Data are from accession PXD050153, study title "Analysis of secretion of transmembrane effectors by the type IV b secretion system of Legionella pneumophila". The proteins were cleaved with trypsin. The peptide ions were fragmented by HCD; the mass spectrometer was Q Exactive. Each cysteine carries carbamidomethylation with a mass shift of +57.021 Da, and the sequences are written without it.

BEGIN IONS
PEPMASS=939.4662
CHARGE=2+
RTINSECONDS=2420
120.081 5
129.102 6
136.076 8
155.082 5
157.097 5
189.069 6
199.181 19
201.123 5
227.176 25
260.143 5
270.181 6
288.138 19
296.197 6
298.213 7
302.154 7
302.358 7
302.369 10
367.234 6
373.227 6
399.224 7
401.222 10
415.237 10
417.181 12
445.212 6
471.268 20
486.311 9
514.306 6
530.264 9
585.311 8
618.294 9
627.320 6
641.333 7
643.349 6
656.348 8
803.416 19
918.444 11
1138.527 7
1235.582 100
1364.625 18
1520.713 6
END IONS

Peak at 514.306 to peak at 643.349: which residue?
The match is glutamate (E): gap 129.043, residue mass 129.043.

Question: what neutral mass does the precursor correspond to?
1876.918 Da, found by subtracting 1.00728 from the m/z and multiplying the difference by 2.

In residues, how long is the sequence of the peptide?
A total of 18 residues.

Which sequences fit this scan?
- LLMGVEPGYDFANPAGAR (prob. 0.99)

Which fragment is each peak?
ion	m/z
immonium F	120.081
int. GV-CO	129.102
immonium Y	136.076
int. PG	155.082
int. GV	157.097
int. MG	189.069
a2	199.181
b2	227.176
int. MGV	288.138
int. LMG	302.154
int. LMGV	401.222
b4	415.237
int. MGVE	417.181
y5	471.268
a5	486.311
b5	514.306
y6	585.311
y12++	618.294
b6	643.349
y7	656.348
y8	803.416
y9	918.444
y11	1138.527
y12	1235.582
y13	1364.625
y15	1520.713